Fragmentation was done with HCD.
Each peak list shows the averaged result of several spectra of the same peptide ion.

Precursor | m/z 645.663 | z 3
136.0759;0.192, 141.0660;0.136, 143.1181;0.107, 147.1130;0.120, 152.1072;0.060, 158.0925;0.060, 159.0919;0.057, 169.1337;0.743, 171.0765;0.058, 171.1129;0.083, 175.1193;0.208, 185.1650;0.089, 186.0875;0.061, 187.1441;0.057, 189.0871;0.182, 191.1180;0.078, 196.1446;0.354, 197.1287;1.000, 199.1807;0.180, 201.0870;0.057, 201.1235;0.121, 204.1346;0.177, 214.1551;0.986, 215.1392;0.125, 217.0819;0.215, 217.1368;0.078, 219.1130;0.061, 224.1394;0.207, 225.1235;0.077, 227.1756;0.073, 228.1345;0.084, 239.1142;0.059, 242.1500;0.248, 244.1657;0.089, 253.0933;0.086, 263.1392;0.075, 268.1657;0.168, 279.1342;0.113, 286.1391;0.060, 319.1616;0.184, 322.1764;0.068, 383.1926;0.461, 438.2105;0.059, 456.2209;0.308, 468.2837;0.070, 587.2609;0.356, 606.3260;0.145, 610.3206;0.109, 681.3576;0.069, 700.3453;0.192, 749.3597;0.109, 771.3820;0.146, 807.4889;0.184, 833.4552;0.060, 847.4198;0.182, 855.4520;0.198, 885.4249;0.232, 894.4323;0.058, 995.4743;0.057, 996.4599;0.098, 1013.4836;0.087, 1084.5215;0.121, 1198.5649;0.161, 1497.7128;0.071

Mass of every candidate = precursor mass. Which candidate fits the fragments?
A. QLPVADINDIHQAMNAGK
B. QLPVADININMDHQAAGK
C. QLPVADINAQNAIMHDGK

C: QLPVADINAQNAIMHDGK. Matched b and y ions stand at 8 for A, 8 for B and 15 for C.

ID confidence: 0.99
Ions assigned: VA-CO internal (143.1181) | y1 (147.1130) | NA-CO internal (158.0925) | PV-CO internal (169.1337) | VA internal (171.1129) | NA internal (186.0875) | PV internal (197.1287) | y2 (204.1346) | a2 (214.1551) | b2-H2O (224.1394) | b2-NH3 (225.1235) | IN internal (228.1345) | b2 (242.1500) | HD internal (253.0933) | PVA internal (268.1657) | VAD internal (286.1391) | y3 (319.1616) | b3-NH3 (322.1764) | PVAD internal (383.1926) | y4-H2O (438.2105) | y4 (456.2209) | y5 (587.2609) | b6-H2O (606.3260) | PVADIN internal (610.3206) | y6 (700.3453) | y14²⁺ (749.3597) | y7 (771.3820) | b8-H2O (833.4552) | y16²⁺ (847.4198) | y8 (885.4249) | y9-H2O (995.4743) | y9-NH3 (996.4599) | y9 (1013.4836) | y10 (1084.5215) | y11 (1198.5649) | y14 (1497.7128)